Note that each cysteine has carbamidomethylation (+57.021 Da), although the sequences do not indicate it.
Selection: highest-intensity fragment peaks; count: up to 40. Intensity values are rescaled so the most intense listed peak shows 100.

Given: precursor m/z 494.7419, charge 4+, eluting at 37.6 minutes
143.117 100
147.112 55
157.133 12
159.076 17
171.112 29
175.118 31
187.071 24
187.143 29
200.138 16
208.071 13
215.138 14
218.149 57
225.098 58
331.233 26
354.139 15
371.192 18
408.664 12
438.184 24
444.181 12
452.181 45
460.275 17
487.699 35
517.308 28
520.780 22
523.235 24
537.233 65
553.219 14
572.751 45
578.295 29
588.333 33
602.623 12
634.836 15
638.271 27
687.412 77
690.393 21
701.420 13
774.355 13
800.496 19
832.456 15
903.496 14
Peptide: AVSHEEEGPHAMLGAELAK - 0.99
Monoisotopic mass: 1974.9469 Da; Matched intensity: 59%; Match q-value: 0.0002; From protein: Ribonuclease Y (rny, A0A0K2GHX4); Protein positions: 386-404; Organism: Nitrospira moscoviensis; Residues whose order the peaks leave open: A1-V2, S3-P9, G14-A15
Fragment matches: [(143.117, "a2"), (537.233, "b10++"), (225.098, "int SH"), (218.149, "y2"), (147.112, "y1"), (572.751, "b11++"), (588.333, "y6"), (171.112, "b2"), (638.271, "b12++"), (331.233, "y3"), (187.071, "int EG"), (520.780, "y10++"), (371.192, "int LGAE"), (159.076, "int EG-CO"), (460.275, "y4"), (200.138, "y2-H2O"), (354.139, "int SHE"), (832.456, "y8"), (903.496, "y9"), (701.420, "y7"), (602.623, "y17+++")]

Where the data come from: Species sampled: Nitrospira moscoviensis. Deep discovery proteomics of the nitrite-oxidizing bacterium Nitrospira moscoviensis grown on nitrite in a membrane bioreactor, to confirm expression of a genome-scale metabolic model. A soluble/whole-cell protein digest was split into 8 high pH reversed-phase fractions, and a membrane protein fraction was digested with five protease schemes; each was injected in duplicate. The sample was digested using trypsin. The measurements were made on Q Exactive.